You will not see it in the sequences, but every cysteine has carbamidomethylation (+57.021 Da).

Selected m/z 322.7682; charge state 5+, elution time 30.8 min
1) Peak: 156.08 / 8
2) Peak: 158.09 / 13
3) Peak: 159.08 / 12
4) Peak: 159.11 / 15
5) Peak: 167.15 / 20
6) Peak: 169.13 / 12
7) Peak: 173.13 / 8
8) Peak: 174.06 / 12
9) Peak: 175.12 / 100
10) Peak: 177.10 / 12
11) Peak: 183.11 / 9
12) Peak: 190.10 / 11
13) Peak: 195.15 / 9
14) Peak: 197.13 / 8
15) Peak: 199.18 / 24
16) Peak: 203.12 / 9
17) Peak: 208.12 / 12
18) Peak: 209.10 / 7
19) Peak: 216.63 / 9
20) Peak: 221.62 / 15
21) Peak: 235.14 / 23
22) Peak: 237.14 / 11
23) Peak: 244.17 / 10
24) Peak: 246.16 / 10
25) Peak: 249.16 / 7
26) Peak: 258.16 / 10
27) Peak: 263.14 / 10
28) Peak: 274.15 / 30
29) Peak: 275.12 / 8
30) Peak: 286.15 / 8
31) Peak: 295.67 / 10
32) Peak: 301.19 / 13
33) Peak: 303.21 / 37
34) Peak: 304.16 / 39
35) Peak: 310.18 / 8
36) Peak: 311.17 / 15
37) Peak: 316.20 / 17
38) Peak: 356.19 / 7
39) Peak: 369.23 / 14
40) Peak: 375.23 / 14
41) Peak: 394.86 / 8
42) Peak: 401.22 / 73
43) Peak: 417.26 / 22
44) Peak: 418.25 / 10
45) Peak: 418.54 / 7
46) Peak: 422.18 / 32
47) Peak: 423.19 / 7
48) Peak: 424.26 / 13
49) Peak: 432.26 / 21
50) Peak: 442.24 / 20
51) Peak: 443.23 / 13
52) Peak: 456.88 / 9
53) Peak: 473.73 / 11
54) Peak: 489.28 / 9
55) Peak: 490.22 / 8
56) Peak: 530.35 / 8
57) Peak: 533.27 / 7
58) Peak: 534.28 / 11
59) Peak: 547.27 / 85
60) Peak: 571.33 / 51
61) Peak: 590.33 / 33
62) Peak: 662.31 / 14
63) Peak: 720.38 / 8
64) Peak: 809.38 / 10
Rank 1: LKN(deam)AHVHFDDKER
Est. probability: 0.85
Modifications: deamidation on N3
Elemental formula: C70H108N22O22
Precursor error: +2.3 ppm
Intensity explained: 33%
Bonds covered: 10 of 12
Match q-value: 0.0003
Assigned peaks: 158.09 y1-NH3 | 175.12 y1 | 208.12 y3-NH3 2+ | 216.63 y3 2+ | 274.15 y4 2+ | 286.15 y2-H2O | 304.16 y2 | 394.86 y9 3+ | 401.22 b7 2+ | 418.54 y10 3+ | 432.26 y3 | 456.88 y11 3+ | 473.73 y7 2+ | 662.31 y5 | 809.38 y6

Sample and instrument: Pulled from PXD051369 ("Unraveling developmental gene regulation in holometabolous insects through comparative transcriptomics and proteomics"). Source species: Bombyx mori. The protease used was trypsin. Fragmentation by HCD; spectra measured on Orbitrap Exploris 480.